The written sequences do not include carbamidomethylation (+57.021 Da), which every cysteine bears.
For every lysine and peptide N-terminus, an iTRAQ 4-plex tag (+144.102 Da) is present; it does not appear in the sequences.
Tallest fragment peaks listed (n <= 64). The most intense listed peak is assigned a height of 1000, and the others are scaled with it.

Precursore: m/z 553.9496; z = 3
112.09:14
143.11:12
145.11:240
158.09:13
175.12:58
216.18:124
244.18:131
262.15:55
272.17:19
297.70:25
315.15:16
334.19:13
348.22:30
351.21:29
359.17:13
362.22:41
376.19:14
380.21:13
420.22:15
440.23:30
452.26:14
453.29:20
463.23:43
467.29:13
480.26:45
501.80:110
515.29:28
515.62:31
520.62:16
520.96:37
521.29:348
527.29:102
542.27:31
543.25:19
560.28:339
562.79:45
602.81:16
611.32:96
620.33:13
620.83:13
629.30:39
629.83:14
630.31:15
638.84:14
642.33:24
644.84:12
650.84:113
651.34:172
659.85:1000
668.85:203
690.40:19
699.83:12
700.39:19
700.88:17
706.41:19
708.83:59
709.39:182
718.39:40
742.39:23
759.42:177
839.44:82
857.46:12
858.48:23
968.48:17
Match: VPPREPLS(ph)PSNSR - confident
PTMs: phosphorylation on S8
Mass error: +0.4 ppm
Matched intensity: 69%
Cleavages seen: 9 of 12
Taxon: Homo sapiens
Residues whose order the peaks leave open: P2-R4, P6-L7
What each peak is: y1 175.12; y2 262.15; y3 376.19; y4 463.23; y5 560.28; y12^2 708.83; b1 244.18; b4^2 297.70; b5^2 362.22; b7^2 467.29; y1-NH3 158.09; y3-NH3 359.17; y5-H2O 542.27; y5-NH3 543.25; y6-H3PO4 629.30; y6-H3PO4^2 315.15; y7-H3PO4 742.39; y8-H3PO4 839.44; y8-H3PO4^2 420.22; y9-H3PO4 968.48; y10-H3PO4^2 562.79; y11-H3PO4^2 611.32; y12-H3PO4^2 659.85; b5-NH3 706.41; b8-H3PO4^2 501.80; a1 216.18; p-H3PO4^3 521.29; internal PPR 351.21; internal PPRE 480.26; internal PPREPL 690.40; imm. R-NH3 112.09; tag ion 145.11; y6-H3PO4 M+1 630.31

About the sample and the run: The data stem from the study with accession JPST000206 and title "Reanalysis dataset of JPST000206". Sample species: Homo sapiens. Sample conditions: strain: HCT116; material: cells; extract: IMAC phosphopeptide enrichment; itraq mix: metastatic clone (116, 117) and non-metastatic parent clone (114, 115). The digesting enzyme was trypsin. The experiment used LTQ Orbitrap Velos as its mass spectrometer.